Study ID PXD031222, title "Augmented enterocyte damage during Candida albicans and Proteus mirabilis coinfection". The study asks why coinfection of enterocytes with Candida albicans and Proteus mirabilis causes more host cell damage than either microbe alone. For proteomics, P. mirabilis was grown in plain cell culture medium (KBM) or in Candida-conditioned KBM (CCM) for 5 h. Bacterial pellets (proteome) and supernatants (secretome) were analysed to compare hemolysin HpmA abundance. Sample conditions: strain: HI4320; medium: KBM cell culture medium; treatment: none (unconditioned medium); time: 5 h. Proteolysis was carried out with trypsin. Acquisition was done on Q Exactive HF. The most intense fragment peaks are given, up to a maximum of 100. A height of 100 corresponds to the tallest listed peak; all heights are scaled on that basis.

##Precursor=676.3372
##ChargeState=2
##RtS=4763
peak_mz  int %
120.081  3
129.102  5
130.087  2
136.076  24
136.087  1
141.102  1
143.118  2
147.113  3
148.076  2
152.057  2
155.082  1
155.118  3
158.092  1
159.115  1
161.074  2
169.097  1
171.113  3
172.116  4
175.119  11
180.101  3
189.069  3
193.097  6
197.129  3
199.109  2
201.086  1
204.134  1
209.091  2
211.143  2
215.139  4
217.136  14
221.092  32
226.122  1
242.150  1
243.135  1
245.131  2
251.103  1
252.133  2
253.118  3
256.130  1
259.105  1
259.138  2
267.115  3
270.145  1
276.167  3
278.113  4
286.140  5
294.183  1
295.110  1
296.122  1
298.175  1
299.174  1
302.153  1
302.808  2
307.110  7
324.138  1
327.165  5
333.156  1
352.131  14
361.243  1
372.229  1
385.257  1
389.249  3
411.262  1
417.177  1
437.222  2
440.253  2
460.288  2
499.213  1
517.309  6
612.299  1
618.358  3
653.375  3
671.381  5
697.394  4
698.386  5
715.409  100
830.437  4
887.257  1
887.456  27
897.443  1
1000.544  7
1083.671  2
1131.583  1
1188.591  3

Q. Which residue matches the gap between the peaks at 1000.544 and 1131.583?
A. A residue mass of 131.040, that of methionine (M), matches the observed gap of 131.039.

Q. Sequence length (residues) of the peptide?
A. It has 13 residues.

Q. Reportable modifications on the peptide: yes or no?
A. No.

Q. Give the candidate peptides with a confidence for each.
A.
  YGMIGDPTGALTR (confidence 99%)

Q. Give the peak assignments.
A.
mz,ion
715.409,y(7)
221.092,b(2)
887.456,y(9)
136.076,imm Y
352.131,b(3)
217.136,int MI-CO
175.119,y(1)
1000.544,y(10)
193.097,a(2)
517.309,y(5)
698.386,y(7)-NH3
327.165,int PTGA
286.140,int IGD
697.394,y(7)-H2O
830.437,y(8)
215.139,int LT
171.113,int IG
618.358,y(6)
189.069,int GM
276.167,y(2)
389.249,y(3)
197.129,int LT-H2O
440.253,int PTGAL
259.138,y(2)-NH3
245.131,int MI
199.109,int PT
143.118,int IG-CO
161.074,int GM-CO
460.288,y(4)
324.138,a(3)
256.130,int PTG
158.092,y(1)-NH3
242.150,int GAL
417.177,int MIGD
302.153,int GMI
1131.583,y(11)

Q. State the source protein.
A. Alkyl hydroperoxide reductase C (ahpC, B4ETU3, Proteus mirabilis), residues 94 to 106.

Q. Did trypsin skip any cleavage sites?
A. It has none.